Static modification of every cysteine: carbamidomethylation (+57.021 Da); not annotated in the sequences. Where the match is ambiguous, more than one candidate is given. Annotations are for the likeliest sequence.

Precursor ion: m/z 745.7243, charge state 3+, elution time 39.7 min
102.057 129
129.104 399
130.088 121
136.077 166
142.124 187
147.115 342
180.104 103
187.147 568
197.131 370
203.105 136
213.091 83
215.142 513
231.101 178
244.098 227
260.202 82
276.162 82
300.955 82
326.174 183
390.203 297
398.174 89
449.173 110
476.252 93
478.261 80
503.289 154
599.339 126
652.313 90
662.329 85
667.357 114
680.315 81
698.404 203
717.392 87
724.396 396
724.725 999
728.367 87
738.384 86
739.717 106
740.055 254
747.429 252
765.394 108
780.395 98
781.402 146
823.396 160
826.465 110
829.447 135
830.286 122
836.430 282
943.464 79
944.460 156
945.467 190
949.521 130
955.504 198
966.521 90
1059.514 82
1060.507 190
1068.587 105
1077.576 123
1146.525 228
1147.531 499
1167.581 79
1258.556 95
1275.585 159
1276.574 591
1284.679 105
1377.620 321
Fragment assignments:
* 102.057 = immonium E
* 129.104 = y1-H2O+
* 130.088 = y1-NH3+
* 147.115 = y1+
* 260.202 = y2+
* 390.203 = y3-NH3+
* 476.252 = y8++
* 478.261 = b9++
* 599.339 = b6+
* 698.404 = b7+
* 724.396 = prec-CH4SO+++
* 724.725 = prec-CH4SO+++ M+1
* 739.717 = prec-H2O+++
* 740.055 = prec-NH3+++
* 823.396 = y7+
* 826.465 = b8+
* 955.504 = b9+
* 1068.587 = b10+
* 1167.581 = y10+
* 1284.679 = b12+
Interpretation: RAGINSVQELTDKSEAEM[Oxidation]IK, strong
Formula: C92H159N27O35S | Calculated mass: 2234.1213 Da | Bonds covered: 9 of 19 | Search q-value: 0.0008 | Precursor neutral mass: 2234.151 Da | Order not fixed by the main ion series: R1-S6, T11-D12, S14-M18

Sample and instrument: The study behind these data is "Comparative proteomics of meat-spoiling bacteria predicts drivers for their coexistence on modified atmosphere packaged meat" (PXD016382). Cells lysed in 8 M urea by bead beating, reduced (DTT), alkylated (chloroacetamide), trypsin digested, desalted; nanoLC C18 50 min gradient on Q Exactive HF-X, DDA, HCD, positive mode, label-free quantification. Recorded for this sample: material: bacterial cells; medium: meat simulation medium; time: exponential growth phase. Enzyme used for proteolysis: trypsin. Instrument: Q Exactive HF-X; fragmentation: HCD.